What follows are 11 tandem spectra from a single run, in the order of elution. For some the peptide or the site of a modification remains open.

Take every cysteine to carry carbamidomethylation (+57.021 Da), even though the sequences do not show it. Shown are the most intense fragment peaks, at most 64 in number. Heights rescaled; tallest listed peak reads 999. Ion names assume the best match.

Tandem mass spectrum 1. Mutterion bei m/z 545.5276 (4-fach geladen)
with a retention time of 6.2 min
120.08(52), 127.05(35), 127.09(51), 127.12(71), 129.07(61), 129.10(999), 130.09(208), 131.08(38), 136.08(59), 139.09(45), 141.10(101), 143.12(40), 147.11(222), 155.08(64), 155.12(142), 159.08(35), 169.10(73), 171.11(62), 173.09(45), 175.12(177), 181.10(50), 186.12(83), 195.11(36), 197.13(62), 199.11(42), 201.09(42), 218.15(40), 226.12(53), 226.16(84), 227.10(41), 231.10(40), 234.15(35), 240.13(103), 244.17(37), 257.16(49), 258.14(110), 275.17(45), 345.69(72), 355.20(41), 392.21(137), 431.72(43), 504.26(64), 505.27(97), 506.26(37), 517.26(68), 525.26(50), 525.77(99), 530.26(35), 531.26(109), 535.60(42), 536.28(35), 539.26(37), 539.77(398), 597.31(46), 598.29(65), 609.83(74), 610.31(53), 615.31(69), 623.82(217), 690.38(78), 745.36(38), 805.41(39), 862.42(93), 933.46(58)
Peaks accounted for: 129.10 is y1-H2O, 539.77 is b13++, 147.11 is y1, 623.82 is b15++, 130.09 is y1-NH3, 155.12 is b1, 258.14 is y2-NH3, 531.26 is b13-NH3++, 240.13 is int(APA), 505.27 is y4, 862.42 is y8, 226.16 is b2, 186.12 is int(GK), 690.38 is y6, 169.10 is b3-H2O++, 345.69 is y6++, 127.12 is a1, 615.31 is y13++, 504.26 is b12++, 155.08 is int(PG), 129.07 is int(GA), 933.46 is y9, 226.12 is b5-H2O++, 127.09 is int(PG-CO), 257.16 is y2-H2O, 173.09 is int(AE-CO), 275.17 is y2, 431.72 is y8++, 201.09 is int(AE), 355.20 is b3, 231.10 is int(TE), 805.41 is y7, 745.36 is b18++
Proposed peptide: (+26.02)-KAEGGGGGGRPGAPAAGDGKTEQK (prob. 0.90)
Mods: an acetaldehyde adduct on the N-terminus
Theoretical neutral mass: 2178.0778 Da
Precursor mass error: +1.6 ppm
Precursor neutral mass: 2178.081 Da

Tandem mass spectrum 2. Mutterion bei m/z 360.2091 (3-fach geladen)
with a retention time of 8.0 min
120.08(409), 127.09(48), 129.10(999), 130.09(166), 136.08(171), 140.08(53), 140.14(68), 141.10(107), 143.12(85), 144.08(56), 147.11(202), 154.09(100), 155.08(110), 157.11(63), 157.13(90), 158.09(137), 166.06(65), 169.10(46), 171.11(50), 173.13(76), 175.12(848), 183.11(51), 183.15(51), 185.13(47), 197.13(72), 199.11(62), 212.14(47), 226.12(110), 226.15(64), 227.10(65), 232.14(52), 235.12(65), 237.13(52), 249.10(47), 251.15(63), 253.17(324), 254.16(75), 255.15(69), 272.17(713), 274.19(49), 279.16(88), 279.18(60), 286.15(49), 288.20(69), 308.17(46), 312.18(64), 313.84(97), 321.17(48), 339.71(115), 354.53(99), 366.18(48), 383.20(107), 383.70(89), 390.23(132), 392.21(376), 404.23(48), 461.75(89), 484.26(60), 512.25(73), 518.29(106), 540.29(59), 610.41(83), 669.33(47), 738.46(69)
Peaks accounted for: 175.12 is y1, 272.17 is y2, 392.21 is y6++, 158.09 is y1-NH3, 339.71 is b5++, 383.20 is y3-H2O, 354.53 is prec-NH3+++, 313.84 is y7+++, 383.70 is y6-NH3++, 254.16 is y2-H2O, 512.25 is int(PERE), 255.15 is y2-NH3, 157.11 is y1-H2O, 279.18 is b2-NH3, 540.29 is y4-NH3, 404.23 is b6++, 669.33 is y5-NH3
Proposed peptide: (+26.02)-LRPEREPR (prob. 0.90)
Mods: an acetaldehyde adduct on the N-terminus
Theoretical neutral mass: 1077.6043 Da
Precursor mass error: +1.1 ppm
Precursor neutral mass: 1077.605 Da

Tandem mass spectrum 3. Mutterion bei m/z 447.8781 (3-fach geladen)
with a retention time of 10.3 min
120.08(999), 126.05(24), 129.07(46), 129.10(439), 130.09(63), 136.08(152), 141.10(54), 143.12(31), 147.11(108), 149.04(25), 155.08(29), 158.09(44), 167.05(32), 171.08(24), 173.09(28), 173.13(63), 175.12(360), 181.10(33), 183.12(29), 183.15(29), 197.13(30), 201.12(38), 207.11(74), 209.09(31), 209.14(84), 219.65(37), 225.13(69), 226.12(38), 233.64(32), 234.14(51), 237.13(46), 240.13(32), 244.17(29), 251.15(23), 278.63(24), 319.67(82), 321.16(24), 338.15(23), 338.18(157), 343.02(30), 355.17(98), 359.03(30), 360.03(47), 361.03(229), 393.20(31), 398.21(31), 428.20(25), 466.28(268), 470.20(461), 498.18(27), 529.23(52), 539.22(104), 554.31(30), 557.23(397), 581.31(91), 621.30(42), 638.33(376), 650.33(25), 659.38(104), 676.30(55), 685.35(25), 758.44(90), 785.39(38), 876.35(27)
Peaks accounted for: 120.08 is immonium F, 470.20 is b4, 557.23 is b5, 638.33 is y5, 175.12 is y1, 466.28 is y3, 338.18 is y2, 136.08 is immonium Y, 539.22 is b5-H2O, 355.17 is b3, 581.31 is y4, 319.67 is y5++, 225.13 is y3-NH3++, 529.23 is a5, 158.09 is y1-NH3, 621.30 is y5-NH3, 785.39 is y6, 233.64 is y3++, 393.20 is y6++, 183.12 is b1, 876.35 is b8, 321.16 is y2-NH3, 338.15 is b3-NH3
Proposed peptide: (+26.02)-RGDDSFGDKYR (prob. 0.90)
Mods: an acetaldehyde adduct on the N-terminus
Theoretical neutral mass: 1340.6109 Da
Precursor mass error: +1.1 ppm
Precursor neutral mass: 1340.612 Da

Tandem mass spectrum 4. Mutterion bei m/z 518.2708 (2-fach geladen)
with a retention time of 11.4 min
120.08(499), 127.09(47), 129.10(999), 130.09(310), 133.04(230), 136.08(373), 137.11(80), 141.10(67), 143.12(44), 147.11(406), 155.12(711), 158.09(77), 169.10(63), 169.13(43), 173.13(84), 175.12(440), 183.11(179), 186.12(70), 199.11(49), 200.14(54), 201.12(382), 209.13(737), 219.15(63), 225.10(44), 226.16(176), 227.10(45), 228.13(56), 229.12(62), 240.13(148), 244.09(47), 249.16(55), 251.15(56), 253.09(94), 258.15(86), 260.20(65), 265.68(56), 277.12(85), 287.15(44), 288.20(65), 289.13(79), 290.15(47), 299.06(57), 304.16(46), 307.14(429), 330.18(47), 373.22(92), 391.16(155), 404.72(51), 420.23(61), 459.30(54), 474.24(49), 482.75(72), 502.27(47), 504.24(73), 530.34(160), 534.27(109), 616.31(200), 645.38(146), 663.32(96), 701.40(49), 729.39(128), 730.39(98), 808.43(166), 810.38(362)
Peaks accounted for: 129.10 is y1-H2O, 209.13 is b2-NH3, 120.08 is immonium F, 307.14 is y2, 147.11 is y1, 810.38 is y6, 130.09 is y1-NH3, 133.04 is immonium C(cam), 616.31 is b5, 226.16 is b2, 391.16 is int(FEN), 729.39 is b6, 534.27 is y4, 663.32 is y5, 289.13 is y2-H2O, 504.24 is int(FENL), 420.23 is y3, 701.40 is a6, 502.27 is b4
Proposed peptide: (+26.02)-AKFENLCK (prob. 0.85)
Mods: an acetaldehyde adduct on the N-terminus
Theoretical neutral mass: 1034.5219 Da
Precursor mass error: +5.0 ppm
Precursor neutral mass: 1034.527 Da

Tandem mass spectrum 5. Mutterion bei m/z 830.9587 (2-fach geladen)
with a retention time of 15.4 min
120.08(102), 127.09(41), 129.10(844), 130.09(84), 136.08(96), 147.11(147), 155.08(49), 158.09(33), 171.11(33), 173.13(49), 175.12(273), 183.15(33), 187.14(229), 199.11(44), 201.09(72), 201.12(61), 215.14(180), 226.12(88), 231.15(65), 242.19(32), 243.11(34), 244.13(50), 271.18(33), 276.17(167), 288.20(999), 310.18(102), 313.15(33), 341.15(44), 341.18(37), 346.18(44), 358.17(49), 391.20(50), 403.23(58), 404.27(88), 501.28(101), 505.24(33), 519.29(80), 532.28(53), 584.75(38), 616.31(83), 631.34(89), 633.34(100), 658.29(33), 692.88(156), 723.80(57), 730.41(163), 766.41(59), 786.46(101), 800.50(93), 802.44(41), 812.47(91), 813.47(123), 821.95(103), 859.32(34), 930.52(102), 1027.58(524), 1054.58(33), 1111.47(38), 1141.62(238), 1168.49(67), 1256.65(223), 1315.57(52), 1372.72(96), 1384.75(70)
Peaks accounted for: 288.20 is y2, 1027.58 is y9, 175.12 is y1, 1141.62 is y10, 1256.65 is y11, 276.17 is b2, 730.41 is y6, 692.88 is y12++, 821.95 is prec-NH3++, 120.08 is immonium F, 501.28 is b4-H2O, 633.34 is b5, 1372.72 is b12, 631.34 is y5, 404.27 is b3, 616.31 is b5-NH3, 519.29 is b4, 1384.75 is y12, 201.12 is int(TV), 766.41 is y13++, 403.23 is y3, 532.28 is y4, 391.20 is int(FKD), 244.13 is int(KD), 173.13 is int(TV-CO), 358.17 is int(KDN), 199.11 is int(PT), 313.15 is int(NPT), 505.24 is int(FKDN), 171.11 is int(PT-CO), 271.18 is y2-NH3, 158.09 is y1-NH3
Proposed peptide: KFKDNPTVVVEDLR with an M+1 precursor (prob. 0.99)
Mods: none
Theoretical neutral mass: 1658.8992 Da
Precursor neutral mass: 1659.903 Da (M+1 peak)

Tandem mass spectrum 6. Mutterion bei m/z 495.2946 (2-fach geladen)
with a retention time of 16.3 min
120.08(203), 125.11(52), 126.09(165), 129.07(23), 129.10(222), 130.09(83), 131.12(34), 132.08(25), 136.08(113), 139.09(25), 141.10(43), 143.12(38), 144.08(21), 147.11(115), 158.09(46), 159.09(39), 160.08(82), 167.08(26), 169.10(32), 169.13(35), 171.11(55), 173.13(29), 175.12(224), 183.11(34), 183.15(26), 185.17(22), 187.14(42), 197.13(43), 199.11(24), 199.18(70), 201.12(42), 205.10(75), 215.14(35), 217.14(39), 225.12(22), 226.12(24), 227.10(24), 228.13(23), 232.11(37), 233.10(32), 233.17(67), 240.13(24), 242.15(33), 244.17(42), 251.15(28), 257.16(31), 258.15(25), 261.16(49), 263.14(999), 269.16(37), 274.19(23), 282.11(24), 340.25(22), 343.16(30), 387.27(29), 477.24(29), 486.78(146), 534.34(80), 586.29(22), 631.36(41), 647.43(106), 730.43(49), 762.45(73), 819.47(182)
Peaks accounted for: 175.12 is y1, 120.08 is immonium F, 819.47 is y7, 486.78 is prec-NH3++, 647.43 is y5, 534.34 is y4, 762.45 is y6, 171.11 is b1, 158.09 is y1-NH3, 143.12 is a1, 257.16 is y2-NH3, 343.16 is b3, 387.27 is y3, 274.19 is y2, 228.13 is b2, 586.29 is b5-NH3
Proposed peptide: (+42.01)-KGDIFLVR (prob. 0.90)
Mods: acetylation on the N-terminus
Theoretical neutral mass: 988.5706 Da
Precursor mass error: +4.1 ppm
Precursor neutral mass: 988.575 Da

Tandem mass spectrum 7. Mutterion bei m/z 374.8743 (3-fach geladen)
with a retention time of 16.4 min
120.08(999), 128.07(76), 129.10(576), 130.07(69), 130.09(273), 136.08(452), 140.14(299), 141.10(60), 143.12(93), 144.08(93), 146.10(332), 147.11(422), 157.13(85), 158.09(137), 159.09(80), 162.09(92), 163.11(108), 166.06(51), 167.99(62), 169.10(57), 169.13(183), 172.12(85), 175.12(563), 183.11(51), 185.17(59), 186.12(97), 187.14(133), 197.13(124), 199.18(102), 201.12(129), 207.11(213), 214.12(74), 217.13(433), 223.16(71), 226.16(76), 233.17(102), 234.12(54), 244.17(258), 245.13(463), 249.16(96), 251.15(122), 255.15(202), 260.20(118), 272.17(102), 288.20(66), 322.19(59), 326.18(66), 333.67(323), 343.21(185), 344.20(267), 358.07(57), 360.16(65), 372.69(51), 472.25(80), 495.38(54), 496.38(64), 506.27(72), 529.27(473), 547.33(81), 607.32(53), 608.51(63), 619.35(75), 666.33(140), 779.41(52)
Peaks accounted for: 120.08 is immonium F, 175.12 is y1, 529.27 is y5, 245.13 is b2, 217.13 is a2, 146.10 is a1, 333.67 is y6++, 344.20 is b3, 255.15 is y2-NH3, 343.21 is y3, 666.33 is y6, 158.09 is y1-NH3, 251.15 is int(LH), 272.17 is y2, 472.25 is y4, 223.16 is int(LH-CO), 326.18 is b6++, 141.10 is int(AP-CO), 169.10 is int(AP), 779.41 is y7
Proposed peptide: (+26.02)-FAVLHGEAPR (prob. 0.85)
Mods: an acetaldehyde adduct on the N-terminus
Theoretical neutral mass: 1121.5982 Da
Precursor mass error: +2.6 ppm
Precursor neutral mass: 1121.601 Da

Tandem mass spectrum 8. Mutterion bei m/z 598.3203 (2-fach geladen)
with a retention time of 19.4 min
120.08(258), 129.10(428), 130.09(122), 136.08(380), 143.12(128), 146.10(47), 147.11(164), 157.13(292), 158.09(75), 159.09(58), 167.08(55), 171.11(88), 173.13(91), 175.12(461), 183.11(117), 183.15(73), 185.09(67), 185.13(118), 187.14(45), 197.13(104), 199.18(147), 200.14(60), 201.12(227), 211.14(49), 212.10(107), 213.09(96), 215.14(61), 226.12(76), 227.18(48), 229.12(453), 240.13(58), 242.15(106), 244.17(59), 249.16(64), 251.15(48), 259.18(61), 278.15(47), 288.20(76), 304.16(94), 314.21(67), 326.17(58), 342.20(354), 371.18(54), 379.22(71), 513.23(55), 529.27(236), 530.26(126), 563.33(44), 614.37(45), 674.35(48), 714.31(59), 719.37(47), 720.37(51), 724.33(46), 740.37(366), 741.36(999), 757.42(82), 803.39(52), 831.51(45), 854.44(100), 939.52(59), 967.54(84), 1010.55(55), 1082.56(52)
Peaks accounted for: 741.36 is y6, 175.12 is y1, 229.12 is b2, 342.20 is b3, 201.12 is a2, 530.26 is y4, 854.44 is y7, 304.16 is y2, 158.09 is y1-NH3, 314.21 is a3, 513.23 is y4-NH3, 371.18 is y6++, 1082.56 is y9, 724.33 is y6-NH3
Proposed peptide: IDIIPNPQ(+0.98)ER (prob. 0.75); alternatively IDIIPN(+0.98)PQER (prob. 0.15)
These differ only in where the modification sits.
Precursor neutral mass: 1194.626 Da

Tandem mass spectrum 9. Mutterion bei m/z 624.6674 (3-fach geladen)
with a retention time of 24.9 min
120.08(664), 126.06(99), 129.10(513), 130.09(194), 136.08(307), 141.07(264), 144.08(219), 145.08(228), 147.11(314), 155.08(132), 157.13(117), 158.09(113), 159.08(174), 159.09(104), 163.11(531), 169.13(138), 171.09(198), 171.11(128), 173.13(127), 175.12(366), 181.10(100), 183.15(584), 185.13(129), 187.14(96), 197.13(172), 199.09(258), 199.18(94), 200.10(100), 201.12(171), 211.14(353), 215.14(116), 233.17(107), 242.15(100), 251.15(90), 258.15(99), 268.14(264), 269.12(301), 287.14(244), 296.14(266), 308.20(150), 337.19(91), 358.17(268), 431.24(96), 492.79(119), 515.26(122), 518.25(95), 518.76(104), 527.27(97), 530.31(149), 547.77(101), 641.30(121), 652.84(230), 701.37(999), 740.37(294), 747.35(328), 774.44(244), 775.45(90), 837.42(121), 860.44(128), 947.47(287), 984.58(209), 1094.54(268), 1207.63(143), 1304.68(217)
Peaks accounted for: 701.37 is y12++, 120.08 is immonium F, 183.15 is int(LP-CO), 175.12 is y1, 211.14 is int(LP), 747.35 is y6, 136.08 is immonium Y, 269.12 is b3-H2O, 947.47 is y8, 1094.54 is y9, 358.17 is b4, 141.07 is b2-H2O, 287.14 is b3, 652.84 is y11++, 1304.68 is y11, 159.08 is b2, 201.12 is int(SL), 308.20 is int(LPP), 1207.63 is y10, 185.13 is int(AL), 171.11 is int(LG), 860.44 is y7, 173.13 is int(SL-CO), 157.13 is int(AL-CO), 158.09 is y1-NH3, 547.77 is y9++, 200.10 is int(QA), 258.15 is int(SLG), 527.27 is y4
Proposed peptide: GTQALPPLFSLGYHQSR (prob. 0.99)
Mods: none
Theoretical neutral mass: 1870.9690 Da
Precursor mass error: +6.1 ppm
Precursor neutral mass: 1870.980 Da

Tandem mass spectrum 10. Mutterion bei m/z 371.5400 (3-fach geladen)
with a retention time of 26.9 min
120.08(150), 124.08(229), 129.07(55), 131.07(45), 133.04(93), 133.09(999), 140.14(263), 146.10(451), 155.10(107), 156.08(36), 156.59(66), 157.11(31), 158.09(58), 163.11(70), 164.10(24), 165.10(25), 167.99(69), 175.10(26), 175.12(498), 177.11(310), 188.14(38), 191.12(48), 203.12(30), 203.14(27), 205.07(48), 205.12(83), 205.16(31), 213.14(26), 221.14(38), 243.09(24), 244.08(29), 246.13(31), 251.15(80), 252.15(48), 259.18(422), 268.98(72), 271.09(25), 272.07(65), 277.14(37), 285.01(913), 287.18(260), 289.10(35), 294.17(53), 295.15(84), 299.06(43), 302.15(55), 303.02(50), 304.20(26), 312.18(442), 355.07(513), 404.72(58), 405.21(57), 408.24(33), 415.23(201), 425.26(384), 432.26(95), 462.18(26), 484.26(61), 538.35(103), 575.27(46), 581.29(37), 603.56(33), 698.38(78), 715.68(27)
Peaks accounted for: 175.12 is y1, 312.18 is y2, 259.18 is a2, 425.26 is y3, 287.18 is b2, 415.23 is b3, 120.08 is immonium F, 538.35 is y4, 133.04 is immonium C(cam), 295.15 is y2-NH3, 698.38 is y5, 156.59 is y2++, 158.09 is y1-NH3, 405.21 is y6-NH3++, 294.17 is y2-H2O, 575.27 is b4, 408.24 is y3-NH3, 157.11 is y1-H2O, 213.14 is y3++
Proposed peptide: (+26.02)-LFQCLLHR (prob. 0.90)
Mods: an acetaldehyde adduct on the N-terminus
Theoretical neutral mass: 1111.5961 Da
Precursor mass error: +1.9 ppm
Precursor neutral mass: 1111.598 Da

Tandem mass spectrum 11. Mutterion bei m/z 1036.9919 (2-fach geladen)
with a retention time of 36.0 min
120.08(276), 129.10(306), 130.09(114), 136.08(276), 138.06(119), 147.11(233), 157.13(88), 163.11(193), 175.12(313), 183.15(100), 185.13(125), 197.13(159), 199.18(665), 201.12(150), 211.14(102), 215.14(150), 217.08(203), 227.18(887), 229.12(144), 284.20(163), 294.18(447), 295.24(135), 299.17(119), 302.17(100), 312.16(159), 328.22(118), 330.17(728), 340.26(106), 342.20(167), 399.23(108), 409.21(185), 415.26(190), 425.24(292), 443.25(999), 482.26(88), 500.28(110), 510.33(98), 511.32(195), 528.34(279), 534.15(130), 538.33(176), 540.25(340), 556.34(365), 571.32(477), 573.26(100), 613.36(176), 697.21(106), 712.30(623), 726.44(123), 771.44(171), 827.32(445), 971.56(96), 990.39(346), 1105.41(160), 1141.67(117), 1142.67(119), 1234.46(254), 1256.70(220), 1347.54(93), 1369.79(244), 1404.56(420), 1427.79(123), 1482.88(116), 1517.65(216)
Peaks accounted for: 443.25 is b4, 227.18 is b2, 330.17 is int(LTD), 199.18 is a2, 712.30 is y6, 294.18 is y2, 827.32 is y7, 1404.56 is y12, 556.34 is b5, 990.39 is y8, 540.25 is y4, 129.10 is y1-H2O, 425.24 is b4-H2O, 528.34 is a5, 136.08 is immonium Y, 120.08 is immonium F, 1234.46 is y10, 147.11 is y1, 1517.65 is y13, 217.08 is int(TD), 415.26 is a4, 409.21 is y3, 538.33 is b5-H2O, 342.20 is int(DIL), 284.20 is int(ILG), 1105.41 is y9, 312.16 is int(LTD-H2O), 197.13 is int(LT-H2O), 201.12 is int(DI-CO), 215.14 is int(LT), 229.12 is int(DI), 726.44 is b7, 328.22 is b3, 130.09 is y1-NH3, 399.23 is int(DILG), 1347.54 is y11
Proposed peptide: LLTDILGIEDYN(+0.98)GDMDFK (prob. 0.99)
Mods: deamidation on N12
Theoretical neutral mass: 2071.9660 Da
Precursor mass error: +1.6 ppm
Precursor neutral mass: 2071.969 Da

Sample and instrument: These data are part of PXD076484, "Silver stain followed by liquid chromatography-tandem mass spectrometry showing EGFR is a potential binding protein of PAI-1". Sample: Homo sapiens. Proteolytic enzyme: trypsin. Mass spectrometer: Q Exactive Plus. Fragmentation method: HCD.